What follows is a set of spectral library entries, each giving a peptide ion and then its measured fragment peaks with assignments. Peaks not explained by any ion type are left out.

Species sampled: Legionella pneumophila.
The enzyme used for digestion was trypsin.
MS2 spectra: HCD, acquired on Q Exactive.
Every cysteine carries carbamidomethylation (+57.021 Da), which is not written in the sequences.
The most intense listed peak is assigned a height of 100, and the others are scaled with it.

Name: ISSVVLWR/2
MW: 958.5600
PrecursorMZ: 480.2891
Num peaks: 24
159.113 14 internal-SV-CO
169.097 3 internal-SV-H2O
173.128 41 a(2)
175.119 20 y(1)
183.113 12 b(2)-H2O
187.108 8 internal-SV
201.123 33 b(2)
256.129 3 internal-SSV-H2O
268.165 5 internal-SVV-H2O
270.145 17 b(3)-H2O
274.140 4 internal-SSV
286.176 5 internal-SVV
344.171 8 y(2)-NH3
361.198 14 y(2)
369.213 4 b(4)-H2O
371.224 3 y(6)-H2O++
373.208 5 internal-SSVV
457.256 4 y(3)-NH3
474.282 31 y(3)
573.351 60 y(4)
672.419 22 y(5)
759.451 100 y(6)
828.473 9 y(7)-H2O
846.483 98 y(7)
Est. probability: 99%

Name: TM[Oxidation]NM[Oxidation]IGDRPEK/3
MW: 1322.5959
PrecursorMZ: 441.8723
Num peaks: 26
129.102 71 y(1)-H2O
130.086 32 y(1)-NH3
147.113 48 y(1)
185.092 32 b(2)-CH4SO
231.080 10 b(2)-H2O
249.090 25 b(2)
265.158 9 y(4)++
351.182 24 y(6)++
363.133 14 b(3)
373.208 12 y(3)
399.207 13 y(7)-NH3++
407.724 9 y(7)++
420.539 20 precursor-CH4SO+++
449.243 14 y(8)-CH4SO++
481.243 12 y(8)++
506.264 37 y(9)-CH4SO++
510.169 16 b(4)
529.309 14 y(4)
529.749 13 y(9)-NH3++
538.263 53 y(9)++
579.782 28 y(10)-CH4SO++
611.781 14 y(10)++
644.336 15 y(5)
683.346 17 y(6)-H2O
701.358 100 y(6)
814.442 59 y(7)
Est. probability: 99%